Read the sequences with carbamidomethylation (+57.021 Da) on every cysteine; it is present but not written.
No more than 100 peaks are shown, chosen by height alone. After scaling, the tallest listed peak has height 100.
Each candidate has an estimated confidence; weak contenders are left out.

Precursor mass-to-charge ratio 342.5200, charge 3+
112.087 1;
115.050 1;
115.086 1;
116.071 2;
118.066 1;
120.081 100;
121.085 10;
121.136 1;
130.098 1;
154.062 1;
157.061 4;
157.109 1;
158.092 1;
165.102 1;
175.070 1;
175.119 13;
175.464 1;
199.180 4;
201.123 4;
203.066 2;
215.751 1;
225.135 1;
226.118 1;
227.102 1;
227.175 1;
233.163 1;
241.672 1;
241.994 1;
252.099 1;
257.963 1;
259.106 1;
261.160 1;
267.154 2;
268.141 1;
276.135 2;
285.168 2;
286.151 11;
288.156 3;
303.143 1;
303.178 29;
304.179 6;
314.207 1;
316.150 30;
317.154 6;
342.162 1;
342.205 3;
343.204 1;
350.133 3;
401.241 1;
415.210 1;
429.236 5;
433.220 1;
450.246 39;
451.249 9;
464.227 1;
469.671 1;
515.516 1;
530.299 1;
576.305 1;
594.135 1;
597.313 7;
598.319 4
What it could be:
#1 SDIIFFQR	confident
Chemical formula: C48H72N12O13; Calculated monoisotopic mass: 1024.5342 Da; Explained intensity: 89%; Protein's organism: Homo sapiens; Neutral mass: 1024.538 Da; Order taken from the database: S1-D2
Fragment ions: y(1) at 175.12, y(2) at 303.18, y(3) at 450.25, y(4) at 597.31, b(2) at 203.07, b(3) at 316.15, b(4) at 429.24, b(5) at 576.31, y(1)-H2O at 157.11, y(1)-NH3 at 158.09, y(2)-H2O at 285.17, y(2)-NH3 at 286.15, y(3)-NH3 at 433.22, a(2) at 175.07, a(3) at 288.16, a(4) at 401.24, int. II-CO at 199.18, int. II at 227.18, int. IF-CO at 233.16, int. IF at 261.16, int. FQ at 276.14, int. DII at 342.21, immonium R-NH3 at 112.09, immonium F at 120.08, immonium F 13C at 121.09, y(2) 13C at 304.18, b(3) 13C at 317.15, y(3) 13C at 451.25, y(4) 13C at 598.32

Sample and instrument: Source species: Homo sapiens. Protein cleavage by trypsin. Fragmentation method: HCD.